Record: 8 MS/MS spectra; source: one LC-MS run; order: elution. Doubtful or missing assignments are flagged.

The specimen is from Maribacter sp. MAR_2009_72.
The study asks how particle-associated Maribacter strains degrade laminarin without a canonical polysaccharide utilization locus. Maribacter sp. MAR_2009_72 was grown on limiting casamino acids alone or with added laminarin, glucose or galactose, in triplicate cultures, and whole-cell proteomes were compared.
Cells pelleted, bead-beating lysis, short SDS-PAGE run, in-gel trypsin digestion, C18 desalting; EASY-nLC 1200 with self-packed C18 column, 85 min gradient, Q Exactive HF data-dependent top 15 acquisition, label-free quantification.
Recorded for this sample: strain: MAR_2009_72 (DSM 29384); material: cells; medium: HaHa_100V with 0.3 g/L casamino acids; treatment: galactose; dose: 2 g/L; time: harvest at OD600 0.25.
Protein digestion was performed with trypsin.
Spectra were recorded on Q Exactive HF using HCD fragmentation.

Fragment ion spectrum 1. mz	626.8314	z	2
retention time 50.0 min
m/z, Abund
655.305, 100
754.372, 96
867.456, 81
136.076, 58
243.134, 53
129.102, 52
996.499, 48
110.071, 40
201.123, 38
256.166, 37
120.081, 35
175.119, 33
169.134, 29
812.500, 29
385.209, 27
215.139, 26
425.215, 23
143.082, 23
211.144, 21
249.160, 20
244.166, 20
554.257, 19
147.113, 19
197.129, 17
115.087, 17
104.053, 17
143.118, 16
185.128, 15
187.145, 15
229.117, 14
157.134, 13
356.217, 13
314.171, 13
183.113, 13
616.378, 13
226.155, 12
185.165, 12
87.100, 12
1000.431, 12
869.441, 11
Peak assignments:
- y1 +R, 175.119
- y3 +SY, 425.215
- y4 +E, 554.257
- y5 +T, 655.305
- y6 +V, 754.372
- y7 +L, 867.456
- y8 +E, 996.499
- b2 +AA, 143.082
- b3 +L, 256.166
- b4 +E, 385.209
- a2, 115.087
- AL-CO internal, 157.134
- VT-H2O internal, 183.113
- AL internal, 185.128
- VT internal, 201.123
- LE-CO internal, 215.139
- LE internal, 243.134
- ALE internal, 314.171
- LEL internal, 356.217
- imm. Y, 136.076
Best hit: AALELVTESYR at M+1
Certainty: near certain, 99%

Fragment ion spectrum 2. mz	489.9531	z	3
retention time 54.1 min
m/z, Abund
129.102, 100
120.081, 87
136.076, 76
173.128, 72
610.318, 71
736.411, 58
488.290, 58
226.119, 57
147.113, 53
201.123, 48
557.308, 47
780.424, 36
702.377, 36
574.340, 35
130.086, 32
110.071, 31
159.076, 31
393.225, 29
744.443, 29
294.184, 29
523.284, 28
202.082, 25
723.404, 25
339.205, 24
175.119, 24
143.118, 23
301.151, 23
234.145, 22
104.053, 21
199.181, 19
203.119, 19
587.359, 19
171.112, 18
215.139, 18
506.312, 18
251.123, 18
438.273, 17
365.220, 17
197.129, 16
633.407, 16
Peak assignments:
- y1 +K, 147.113
- y2 +F, 294.184
- y3 +A, 365.220
- y5 +GT, 523.284
- y6 +S, 610.318
- y7 +L, 723.404
- y8 +G, 780.424
- b5, 574.340
- b7 +LG, 744.443
- y1-H2O, 129.102
- y1-NH3, 130.086
- b5-NH3, 557.308
- imm. F, 120.081
Best hit: KIAFNLGLSGTAFK at M+1
Certainty: near certain, 99%

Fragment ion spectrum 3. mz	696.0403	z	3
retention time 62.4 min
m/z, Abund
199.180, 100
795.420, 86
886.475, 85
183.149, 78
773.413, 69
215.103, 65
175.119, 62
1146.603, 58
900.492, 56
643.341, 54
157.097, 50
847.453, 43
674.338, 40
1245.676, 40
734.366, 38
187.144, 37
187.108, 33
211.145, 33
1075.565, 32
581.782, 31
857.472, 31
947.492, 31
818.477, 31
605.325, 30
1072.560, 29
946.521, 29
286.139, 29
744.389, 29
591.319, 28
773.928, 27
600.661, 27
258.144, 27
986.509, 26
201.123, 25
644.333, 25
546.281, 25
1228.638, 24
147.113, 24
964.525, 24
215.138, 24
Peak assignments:
- y1 +K, 147.113
- y5, 605.325
- y6 +E, 734.366
- y7 +L, 847.453
- y8 +V, 946.521
- y9 +E, 1075.565
- y10 +A, 1146.603
- y11 +V, 1245.676
- y15²⁺, 795.420
- y17²⁺ +PI, 900.492
- y17³⁺, 600.661
- b2 +VG, 157.097
- b3 +E, 286.139
- y11-NH3, 1228.638
- a3, 258.144
Best hit: VGEPISSGIVAEVLESKNEK at M+1
Certainty: near certain, 99%

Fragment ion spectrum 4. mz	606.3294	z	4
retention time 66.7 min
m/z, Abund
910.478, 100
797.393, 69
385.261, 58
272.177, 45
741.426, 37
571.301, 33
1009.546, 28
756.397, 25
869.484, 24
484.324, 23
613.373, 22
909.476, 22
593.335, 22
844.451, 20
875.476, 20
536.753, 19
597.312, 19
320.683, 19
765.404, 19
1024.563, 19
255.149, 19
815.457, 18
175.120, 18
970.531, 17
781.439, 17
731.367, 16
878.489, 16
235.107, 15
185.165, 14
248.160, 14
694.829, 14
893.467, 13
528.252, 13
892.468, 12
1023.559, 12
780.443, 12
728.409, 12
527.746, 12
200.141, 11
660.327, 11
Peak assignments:
- y1 +R, 175.120
- y4 +VPL, 484.324
- y5 +E, 613.373
- y6 +Q, 741.426
- y7 +Q, 869.484
- y8 +T, 970.531
- b4, 571.301
- b6 +PE, 797.393
- b7 +L, 910.478
- b8 +V, 1009.546
- b7-H2O, 892.468
- b7-H2O 13C, 893.467
Best hit: RLDWPELVLSNQTQQEVPLR at M+1
Certainty: very likely, 95%

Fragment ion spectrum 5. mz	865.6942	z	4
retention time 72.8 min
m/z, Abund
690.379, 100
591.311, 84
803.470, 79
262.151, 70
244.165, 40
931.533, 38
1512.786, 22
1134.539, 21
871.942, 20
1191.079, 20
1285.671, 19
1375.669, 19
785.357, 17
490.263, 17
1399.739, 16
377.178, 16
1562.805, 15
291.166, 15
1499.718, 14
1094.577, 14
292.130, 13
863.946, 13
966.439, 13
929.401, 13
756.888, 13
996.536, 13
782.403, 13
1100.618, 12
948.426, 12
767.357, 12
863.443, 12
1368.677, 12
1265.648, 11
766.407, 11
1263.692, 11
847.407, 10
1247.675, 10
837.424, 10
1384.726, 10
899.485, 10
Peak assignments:
- y2 +SR, 262.151
- y3 +D, 377.178
- y4 +L, 490.263
- y5 +T, 591.311
- y6 +V, 690.379
- y7 +L, 803.470
- y9 +YQ, 1094.577
- y11 +GN, 1265.648
- b9, 966.439
- b9-H2O, 948.426
- YQ internal, 292.130
Best hit: VETDGSTIYPLNITHPDIVQGNYQLVTLDSR at M+1
Certainty: very likely, 85%
Also possible: other (long shot, 15%)

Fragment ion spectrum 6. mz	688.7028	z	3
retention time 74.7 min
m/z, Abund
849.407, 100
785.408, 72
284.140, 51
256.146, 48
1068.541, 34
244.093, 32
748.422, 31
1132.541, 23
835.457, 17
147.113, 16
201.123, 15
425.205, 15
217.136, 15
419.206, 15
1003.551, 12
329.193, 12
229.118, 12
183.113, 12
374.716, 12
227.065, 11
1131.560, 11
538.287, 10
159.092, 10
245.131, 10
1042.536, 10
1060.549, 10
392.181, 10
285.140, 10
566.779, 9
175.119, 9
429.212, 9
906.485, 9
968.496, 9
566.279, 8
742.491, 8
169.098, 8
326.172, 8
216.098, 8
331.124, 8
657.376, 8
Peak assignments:
- y1 +K, 147.113
- y4 +DYL, 538.287
- y6 +PI, 748.422
- y6²⁺, 374.716
- y7 +S, 835.457
- y8 +A, 906.485
- y9 +P, 1003.551
- b2 +LD, 229.118
- b3 +Y, 392.181
- b9, 1060.549
- b9-H2O, 1042.536
- a2, 201.123
- PID internal, 326.172
Best hit: LDYILHFASPASPIDYLK at M+1
Certainty: very likely, 90%

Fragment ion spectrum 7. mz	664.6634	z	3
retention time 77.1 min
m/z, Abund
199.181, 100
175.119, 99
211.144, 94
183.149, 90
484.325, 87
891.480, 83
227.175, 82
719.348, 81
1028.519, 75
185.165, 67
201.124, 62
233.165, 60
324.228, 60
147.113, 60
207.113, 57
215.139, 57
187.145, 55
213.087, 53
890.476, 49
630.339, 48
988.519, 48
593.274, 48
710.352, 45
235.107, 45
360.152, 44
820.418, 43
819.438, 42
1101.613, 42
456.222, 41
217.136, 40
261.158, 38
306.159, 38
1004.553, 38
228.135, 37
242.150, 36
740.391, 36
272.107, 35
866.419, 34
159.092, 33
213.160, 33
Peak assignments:
- y1 +R, 175.119
- y2 +M, 306.159
- b2 +YA, 235.107
- a2, 207.113
Best hit: YAGTELKLEGTDYLMMR at M+1
Certainty: long shot, 25%
Also possible: other (likely, 75%)

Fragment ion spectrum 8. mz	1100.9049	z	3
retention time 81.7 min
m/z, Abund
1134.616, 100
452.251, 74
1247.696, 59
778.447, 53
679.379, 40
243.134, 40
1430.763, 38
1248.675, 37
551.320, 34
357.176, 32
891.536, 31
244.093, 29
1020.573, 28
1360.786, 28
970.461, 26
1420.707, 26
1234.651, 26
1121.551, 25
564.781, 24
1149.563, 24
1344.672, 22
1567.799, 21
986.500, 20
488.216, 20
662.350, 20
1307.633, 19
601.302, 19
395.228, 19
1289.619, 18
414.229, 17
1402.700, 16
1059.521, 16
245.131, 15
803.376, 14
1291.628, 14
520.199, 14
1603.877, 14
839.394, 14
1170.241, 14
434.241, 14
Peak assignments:
- y3 +TFK, 395.228
- y4 +G, 452.251
- y5 +V, 551.320
- y6 +Q, 679.379
- y7 +V, 778.447
- y8 +I, 891.536
- y9 +E, 1020.573
- y10 +N, 1134.616
- y11 +I, 1247.696
- y12 +L, 1360.786
- y14 +NE, 1603.877
- b2 +MI, 245.131
- b4 +QD, 488.216
- b5 +L, 601.302
- b8 +KEQ, 986.500
- b9 +Y, 1149.563
- b11 +GT, 1307.633
- b12 +I, 1420.707
- b13 +F, 1567.799
- b16²⁺ +ENE, 970.461
- y4-H2O, 434.241
- y6-NH3, 662.350
- b11-H2O, 1289.619
- b12-H2O, 1402.700
- EL internal, 243.134
- QD internal, 244.093
- IQD internal, 357.176
Best hit: MIQDLKEQYGTIFENELINEIVQVGTFK at M+1
Certainty: near certain, 99%